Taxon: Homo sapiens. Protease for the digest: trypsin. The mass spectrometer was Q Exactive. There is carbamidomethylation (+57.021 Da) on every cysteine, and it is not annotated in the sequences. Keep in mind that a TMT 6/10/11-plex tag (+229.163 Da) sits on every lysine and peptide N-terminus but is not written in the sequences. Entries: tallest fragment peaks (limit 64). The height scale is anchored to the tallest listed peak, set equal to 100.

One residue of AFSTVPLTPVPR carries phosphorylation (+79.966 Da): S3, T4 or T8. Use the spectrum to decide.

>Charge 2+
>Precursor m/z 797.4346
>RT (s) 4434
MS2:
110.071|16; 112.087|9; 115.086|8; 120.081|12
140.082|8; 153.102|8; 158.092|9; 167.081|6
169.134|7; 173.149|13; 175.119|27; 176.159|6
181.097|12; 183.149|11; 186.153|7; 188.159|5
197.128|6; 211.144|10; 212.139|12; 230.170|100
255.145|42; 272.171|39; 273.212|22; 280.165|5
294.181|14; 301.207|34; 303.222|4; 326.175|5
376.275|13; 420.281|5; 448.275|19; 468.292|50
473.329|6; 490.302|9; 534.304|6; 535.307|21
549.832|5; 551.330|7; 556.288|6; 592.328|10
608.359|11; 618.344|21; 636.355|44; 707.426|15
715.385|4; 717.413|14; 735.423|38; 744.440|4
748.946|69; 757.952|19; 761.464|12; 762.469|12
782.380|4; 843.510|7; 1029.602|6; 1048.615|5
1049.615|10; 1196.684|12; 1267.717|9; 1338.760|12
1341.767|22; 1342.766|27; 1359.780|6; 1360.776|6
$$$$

The evidence from b(4) at 636.355 and b(5) at 735.423 fits T8 and not T4. Fits T8, not S3: b(3) at 535.307, b(4) at 636.355 and b(5) at 735.423. Localized to T8: AFSTVPLT(ph)PVPR.

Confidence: secure
Labelled peaks:
y(1)	175.119
y(2)	272.171
y(4)	468.292
b(1)	301.207
b(2)	448.275
b(3)	535.307
b(4)	636.355
b(5)	735.423
y(1)-NH3	158.092
y(2)-NH3	255.145
y(5)-H3PO4	551.330
y(7)-H3PO4	761.464
y(10)-H3PO4	1048.615
b(4)-H2O	618.344
b(5)-H2O	717.413
a(1)	273.212
a(2)	420.281
a(4)	608.359
a(5)	707.426
internal VP-CO	169.134
internal PL-CO	183.149
internal VP	197.128
internal PL	211.144
internal PVP	294.181
Imm-R-NH3	112.087
Imm-F	120.081
whole tag	230.170